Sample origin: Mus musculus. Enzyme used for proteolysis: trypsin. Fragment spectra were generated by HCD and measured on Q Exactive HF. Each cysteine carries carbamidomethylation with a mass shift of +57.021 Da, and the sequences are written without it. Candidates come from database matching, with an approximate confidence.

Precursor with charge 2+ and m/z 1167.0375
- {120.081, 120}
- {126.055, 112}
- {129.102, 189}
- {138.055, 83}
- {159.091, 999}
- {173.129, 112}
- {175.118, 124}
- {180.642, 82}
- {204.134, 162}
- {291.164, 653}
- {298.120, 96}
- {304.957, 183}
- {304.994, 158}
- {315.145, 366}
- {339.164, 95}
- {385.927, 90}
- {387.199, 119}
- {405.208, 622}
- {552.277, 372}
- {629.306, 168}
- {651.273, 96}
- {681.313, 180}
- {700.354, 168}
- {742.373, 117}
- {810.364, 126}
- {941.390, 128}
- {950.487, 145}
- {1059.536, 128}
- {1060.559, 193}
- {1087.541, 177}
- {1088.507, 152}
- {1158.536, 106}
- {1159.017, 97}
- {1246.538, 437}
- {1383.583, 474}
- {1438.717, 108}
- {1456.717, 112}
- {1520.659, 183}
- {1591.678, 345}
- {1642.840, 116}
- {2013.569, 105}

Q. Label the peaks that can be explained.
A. 204.134: y2 +GK; 291.164: y3 +S; 405.208: y4 +N; 552.277: y5 +F; 681.313: y6 +E; 810.364: y7 +E; 941.390: y8 +M; 1246.538: y11 +GTF; 1383.583: y12 +H; 1520.659: y13 +H; 1591.678: y14 +A; 387.199: b3 +SLW; 629.306: b5 +QN; 950.487: b8 +IAH; 1087.541: b9 +H; 129.102: y1-H2O; 173.129: a2; 1158.536: parent-NH3²⁺; 315.145: int WQ; 120.081: F immonium; 159.091: W immonium

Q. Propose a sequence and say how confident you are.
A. SLWQNIAHHGTFMEEFNSGK
Confidence in the match: 99%
Lower-ranked matches: nothing close